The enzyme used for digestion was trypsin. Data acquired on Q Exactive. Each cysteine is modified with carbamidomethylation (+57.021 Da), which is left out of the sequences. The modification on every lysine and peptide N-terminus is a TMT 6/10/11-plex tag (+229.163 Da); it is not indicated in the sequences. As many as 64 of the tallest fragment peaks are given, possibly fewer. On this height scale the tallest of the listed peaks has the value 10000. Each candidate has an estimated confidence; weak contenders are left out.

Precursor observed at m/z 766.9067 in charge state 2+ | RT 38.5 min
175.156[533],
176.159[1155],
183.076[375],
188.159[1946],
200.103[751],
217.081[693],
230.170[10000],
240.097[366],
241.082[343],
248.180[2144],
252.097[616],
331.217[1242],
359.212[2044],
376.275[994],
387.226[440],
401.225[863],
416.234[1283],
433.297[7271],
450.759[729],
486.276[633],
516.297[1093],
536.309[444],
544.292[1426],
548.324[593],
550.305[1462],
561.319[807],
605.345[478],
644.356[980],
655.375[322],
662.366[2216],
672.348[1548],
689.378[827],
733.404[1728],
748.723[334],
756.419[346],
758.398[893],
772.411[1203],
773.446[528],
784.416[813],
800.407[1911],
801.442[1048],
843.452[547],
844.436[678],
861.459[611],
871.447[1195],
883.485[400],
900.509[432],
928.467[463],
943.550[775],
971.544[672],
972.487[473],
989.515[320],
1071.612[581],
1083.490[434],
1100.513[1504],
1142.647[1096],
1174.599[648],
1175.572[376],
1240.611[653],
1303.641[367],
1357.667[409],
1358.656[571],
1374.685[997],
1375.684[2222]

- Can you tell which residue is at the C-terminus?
  K (lysine).

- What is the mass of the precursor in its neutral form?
  M = (m/z − 1.00728) × 2 = 1531.799 Da.

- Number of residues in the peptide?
  The peptide has 11 residues.

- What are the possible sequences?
  - Q[Deamidated]GQQQAGGDGK (99%)

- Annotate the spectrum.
  230.170 is cleaved tag, 433.297 is y2, 662.366 is y5, 359.212 is b1, 800.407 is b5, 733.404 is y6, 672.348 is b4, 1100.513 is b9, 544.292 is b3, 416.234 is b2, 331.217 is a1, 772.411 is a5, 871.447 is b6, 516.297 is a3, 376.275 is y1, 644.356 is y5-H2O, 758.398 is precursor-NH3++, 200.103 is int(QA), 844.436 is y7-NH3, 1174.599 is y10, 861.459 is y7, 548.324 is y3, 843.452 is y7-H2O, 605.345 is y4, 972.487 is y8-NH3, 928.467 is b7, 1083.490 is b9-NH3, 989.515 is y8